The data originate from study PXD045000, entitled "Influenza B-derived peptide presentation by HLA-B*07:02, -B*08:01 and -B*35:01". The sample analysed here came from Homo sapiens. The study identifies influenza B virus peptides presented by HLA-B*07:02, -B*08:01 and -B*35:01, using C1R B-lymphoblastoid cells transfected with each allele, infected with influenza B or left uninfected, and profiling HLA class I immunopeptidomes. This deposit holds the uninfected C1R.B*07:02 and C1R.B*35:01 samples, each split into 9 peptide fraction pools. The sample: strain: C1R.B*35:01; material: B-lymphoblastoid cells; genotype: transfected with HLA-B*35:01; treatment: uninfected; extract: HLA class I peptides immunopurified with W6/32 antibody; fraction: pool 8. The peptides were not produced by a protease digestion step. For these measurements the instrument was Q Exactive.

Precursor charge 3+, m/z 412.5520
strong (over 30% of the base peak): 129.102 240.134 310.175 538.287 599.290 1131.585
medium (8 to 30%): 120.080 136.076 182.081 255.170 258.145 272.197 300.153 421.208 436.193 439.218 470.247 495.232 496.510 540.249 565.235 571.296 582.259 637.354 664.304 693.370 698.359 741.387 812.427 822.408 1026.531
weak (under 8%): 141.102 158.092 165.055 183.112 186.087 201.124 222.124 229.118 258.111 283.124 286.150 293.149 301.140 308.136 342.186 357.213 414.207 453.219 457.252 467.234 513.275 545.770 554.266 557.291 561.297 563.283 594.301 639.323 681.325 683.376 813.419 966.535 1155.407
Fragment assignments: y1 +Y at 182.081, y2 +K at 310.175, y3 +E at 439.218, y4 +V at 538.287, y5 +V at 637.354, y9^2 at 561.297, b2 +NA at 186.087, b3 +R at 342.186, b4 +Q at 470.247, b5 +E at 599.290, b5^2 at 300.153, b6 +V at 698.359, y2-NH3 at 293.149, y3-H2O at 421.208, b4-NH3 at 453.219, b5-NH3 at 582.259, b6-NH3 at 681.325, a2 at 158.092, a5 at 571.296, int(EV-CO) at 201.124, int(EV) at 229.118, int(EK-H2O) at 240.134, int(EK) at 258.145, int(VEK) at 357.213, int(RQE) at 414.207, int(RQEV) at 513.275, imm. Y at 136.076
Ranked matches:
#1 NARQEVVEKY, almost certain
Theoretical neutral mass: 1234.6306 Da
Explained intensity: 55%
Bonds covered: 9 of 9
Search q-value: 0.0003
Protein: Kinetochore protein Nuf2 (NUF2, Q9BZD4)
Species: Homo sapiens
Neutral mass: 1234.634 Da
Order taken from the database: none